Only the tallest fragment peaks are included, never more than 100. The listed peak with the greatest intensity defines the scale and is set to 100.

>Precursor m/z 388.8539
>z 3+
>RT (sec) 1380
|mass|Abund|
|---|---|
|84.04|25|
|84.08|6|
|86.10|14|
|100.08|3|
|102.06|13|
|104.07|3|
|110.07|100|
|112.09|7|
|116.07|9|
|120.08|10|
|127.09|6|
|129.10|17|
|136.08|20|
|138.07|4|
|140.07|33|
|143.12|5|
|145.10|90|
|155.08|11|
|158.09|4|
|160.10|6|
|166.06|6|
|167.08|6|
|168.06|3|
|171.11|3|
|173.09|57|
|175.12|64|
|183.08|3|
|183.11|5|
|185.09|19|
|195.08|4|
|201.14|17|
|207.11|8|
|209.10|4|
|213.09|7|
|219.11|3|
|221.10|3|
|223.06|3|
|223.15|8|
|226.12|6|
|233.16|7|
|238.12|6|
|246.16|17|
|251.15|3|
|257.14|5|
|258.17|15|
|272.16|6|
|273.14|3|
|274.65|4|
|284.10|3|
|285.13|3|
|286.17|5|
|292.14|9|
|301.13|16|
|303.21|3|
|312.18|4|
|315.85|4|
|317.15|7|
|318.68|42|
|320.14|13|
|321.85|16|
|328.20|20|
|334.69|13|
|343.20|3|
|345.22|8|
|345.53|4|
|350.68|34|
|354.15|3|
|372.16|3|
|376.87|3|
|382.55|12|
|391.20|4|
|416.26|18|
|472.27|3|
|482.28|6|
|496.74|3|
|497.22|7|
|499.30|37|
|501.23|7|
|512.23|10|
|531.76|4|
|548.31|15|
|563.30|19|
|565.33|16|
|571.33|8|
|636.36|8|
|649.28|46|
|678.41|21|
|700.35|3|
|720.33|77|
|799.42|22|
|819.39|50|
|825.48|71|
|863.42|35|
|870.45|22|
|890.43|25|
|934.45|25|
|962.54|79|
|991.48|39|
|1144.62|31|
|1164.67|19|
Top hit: ETAYHM(ox)AVAR (confidence 99%)
Chemical formula: C49H77N15O16S
Monoisotopic mass: 1163.5393 Da
Mass error: +0.5 ppm
Explained intensity: 34%
Backbone bonds with an ion: 8 of 9
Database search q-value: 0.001
Protein match: Transportin-3 (TNPO3, Q9Y5L0)
Location: 277-286
Protein's organism: Homo sapiens
Measured neutral mass: 1163.540 Da
Fragment ions:
m/z 84.04: immonium E-H2O
m/z 102.06: a1
m/z 110.07: immonium H
m/z 112.09: immonium R-NH3
m/z 136.08: immonium Y
m/z 158.09: y1-NH3
m/z 175.12: y1
m/z 213.09: b2-H2O
m/z 246.16: y2
m/z 318.68: y6-CH4SO²⁺
m/z 328.20: y3-NH3
m/z 345.22: y3
m/z 350.68: y6²⁺
m/z 372.16: internal AYH
m/z 416.26: y4
m/z 499.30: y5-CH4SO
m/z 563.30: y5
m/z 636.36: y6-CH4SO
m/z 700.35: y6
m/z 799.42: y7-CH4SO
m/z 863.42: y7
m/z 870.45: y8-CH4SO
m/z 934.45: y8

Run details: The sample comes from Homo sapiens. Sample details: extract: MHC class I immunoprecipitated peptides. Protease treatment was omitted before the peptides were measured. Tandem mass spectra were obtained on orbitrap.